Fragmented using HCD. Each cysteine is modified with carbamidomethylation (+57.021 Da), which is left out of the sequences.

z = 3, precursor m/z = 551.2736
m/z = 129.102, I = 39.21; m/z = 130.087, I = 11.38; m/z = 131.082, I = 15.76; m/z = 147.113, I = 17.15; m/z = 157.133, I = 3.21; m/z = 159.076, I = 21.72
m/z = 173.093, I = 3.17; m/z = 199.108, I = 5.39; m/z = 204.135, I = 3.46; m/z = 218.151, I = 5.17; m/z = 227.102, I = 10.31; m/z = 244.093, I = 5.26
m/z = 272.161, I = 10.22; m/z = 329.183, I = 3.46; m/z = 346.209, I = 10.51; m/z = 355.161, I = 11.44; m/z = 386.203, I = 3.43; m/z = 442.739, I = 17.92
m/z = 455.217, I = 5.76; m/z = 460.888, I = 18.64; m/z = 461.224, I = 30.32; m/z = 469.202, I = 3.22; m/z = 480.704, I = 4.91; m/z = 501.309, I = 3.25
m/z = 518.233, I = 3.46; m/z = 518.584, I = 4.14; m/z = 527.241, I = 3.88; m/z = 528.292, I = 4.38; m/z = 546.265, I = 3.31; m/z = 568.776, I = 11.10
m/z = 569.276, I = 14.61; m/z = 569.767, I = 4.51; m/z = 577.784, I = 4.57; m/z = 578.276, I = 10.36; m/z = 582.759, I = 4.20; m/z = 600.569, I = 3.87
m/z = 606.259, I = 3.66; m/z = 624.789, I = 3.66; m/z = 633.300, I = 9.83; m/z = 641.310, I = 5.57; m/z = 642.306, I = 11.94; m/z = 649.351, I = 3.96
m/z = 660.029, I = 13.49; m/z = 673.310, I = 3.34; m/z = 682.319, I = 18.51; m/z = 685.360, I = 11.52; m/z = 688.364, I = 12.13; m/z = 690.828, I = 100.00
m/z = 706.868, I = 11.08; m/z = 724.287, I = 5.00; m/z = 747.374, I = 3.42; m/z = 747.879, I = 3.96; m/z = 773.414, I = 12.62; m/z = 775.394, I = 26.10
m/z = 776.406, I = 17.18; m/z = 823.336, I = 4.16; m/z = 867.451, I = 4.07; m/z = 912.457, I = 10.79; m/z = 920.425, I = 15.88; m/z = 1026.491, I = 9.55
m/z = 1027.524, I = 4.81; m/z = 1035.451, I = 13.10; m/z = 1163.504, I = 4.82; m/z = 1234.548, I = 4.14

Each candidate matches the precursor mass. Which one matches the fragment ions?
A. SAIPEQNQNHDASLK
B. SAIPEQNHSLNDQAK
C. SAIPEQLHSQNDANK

SAIPEQNHSLNDQAK (B).

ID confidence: 99%
Assigned peaks: 147.113: y1, 218.151: y2, 346.209: y3, 688.364: y6, 775.394: y7, 912.457: y8, 1026.491: y9, 577.784: y10^2, 642.306: y11^2, 690.828: y12^2, 460.888: y12^3, 747.374: y13^2, 159.076: b2, 272.161: b3, 129.102: y1-H2O, 130.087: y1-NH3, 329.183: y3-NH3, 568.776: y10-H2O^2, 569.276: y10-NH3^2, 633.300: y11-H2O^2, 682.319: y12-NH3^2, 131.082: a2, 199.108: internal PE-CO, 227.102: internal PE, 244.093: internal DQ, 355.161: internal PEQ, 469.202: internal PEQN, 461.224: y12^3 iso1, 747.879: y13^2 iso1